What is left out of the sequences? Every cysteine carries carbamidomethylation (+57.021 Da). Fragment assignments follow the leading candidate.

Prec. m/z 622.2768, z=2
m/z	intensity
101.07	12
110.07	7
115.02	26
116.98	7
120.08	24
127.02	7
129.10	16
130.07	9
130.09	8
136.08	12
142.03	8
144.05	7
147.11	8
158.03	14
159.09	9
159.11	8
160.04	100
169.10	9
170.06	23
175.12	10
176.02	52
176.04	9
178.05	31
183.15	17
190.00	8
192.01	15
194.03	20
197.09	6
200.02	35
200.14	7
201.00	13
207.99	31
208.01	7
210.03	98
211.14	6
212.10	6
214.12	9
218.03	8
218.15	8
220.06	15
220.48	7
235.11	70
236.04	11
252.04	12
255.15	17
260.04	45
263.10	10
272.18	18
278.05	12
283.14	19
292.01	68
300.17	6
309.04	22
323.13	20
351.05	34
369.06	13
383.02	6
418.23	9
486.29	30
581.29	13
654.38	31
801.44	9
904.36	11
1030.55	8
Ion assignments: y1 = 147.11; y2 = 218.15; y4 = 418.23; y5 = 581.29; b2 = 263.10; y1-H2O = 129.10; y1-NH3 = 130.09; y2-H2O = 200.14; a2 = 235.11; imm. F = 120.08; imm. Y = 136.08
Proposed peptide: DFDDAVYAEAK
Match confidence: 90%
Monoisotopic mass: 1242.5404 Da
Matched intensity: 15%
Bonds covered: 5 of 10
Neutral mass: 1242.539 Da

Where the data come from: The digestion used trypsin. The data come from Orbitrap Fusion. Fragment peaks have been charge-reduced to 1+ wherever their charge could be determined.